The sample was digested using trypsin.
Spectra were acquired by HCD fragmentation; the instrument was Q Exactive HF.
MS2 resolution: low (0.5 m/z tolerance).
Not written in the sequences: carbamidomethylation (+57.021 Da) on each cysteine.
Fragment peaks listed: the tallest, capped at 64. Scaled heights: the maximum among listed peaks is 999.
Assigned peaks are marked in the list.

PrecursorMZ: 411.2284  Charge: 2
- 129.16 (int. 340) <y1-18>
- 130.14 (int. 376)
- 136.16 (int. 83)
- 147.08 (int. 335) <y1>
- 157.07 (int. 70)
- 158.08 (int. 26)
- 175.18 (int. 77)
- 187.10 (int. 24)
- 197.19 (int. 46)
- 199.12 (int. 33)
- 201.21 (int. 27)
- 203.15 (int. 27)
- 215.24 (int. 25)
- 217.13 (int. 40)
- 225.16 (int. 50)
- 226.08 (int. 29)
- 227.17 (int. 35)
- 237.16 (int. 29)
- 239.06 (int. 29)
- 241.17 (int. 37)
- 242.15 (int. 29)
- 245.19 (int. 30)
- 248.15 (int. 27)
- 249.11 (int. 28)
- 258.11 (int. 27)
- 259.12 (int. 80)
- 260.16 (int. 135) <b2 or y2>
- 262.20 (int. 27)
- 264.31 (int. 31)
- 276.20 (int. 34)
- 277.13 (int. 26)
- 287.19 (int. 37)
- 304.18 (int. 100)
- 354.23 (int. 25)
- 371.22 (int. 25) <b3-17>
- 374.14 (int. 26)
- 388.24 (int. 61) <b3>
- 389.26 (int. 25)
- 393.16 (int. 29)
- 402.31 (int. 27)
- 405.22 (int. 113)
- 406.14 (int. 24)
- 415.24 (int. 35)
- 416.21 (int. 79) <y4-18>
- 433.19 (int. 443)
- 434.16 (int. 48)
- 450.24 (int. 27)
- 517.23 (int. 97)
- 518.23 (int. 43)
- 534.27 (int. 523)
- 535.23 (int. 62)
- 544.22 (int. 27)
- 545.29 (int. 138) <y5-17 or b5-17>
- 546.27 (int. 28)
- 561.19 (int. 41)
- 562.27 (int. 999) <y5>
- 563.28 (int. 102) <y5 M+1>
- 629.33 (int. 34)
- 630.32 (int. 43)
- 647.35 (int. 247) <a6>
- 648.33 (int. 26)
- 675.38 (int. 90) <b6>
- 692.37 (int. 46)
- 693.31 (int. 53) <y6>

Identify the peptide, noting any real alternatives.
KMQSSLK (confidence 0.95)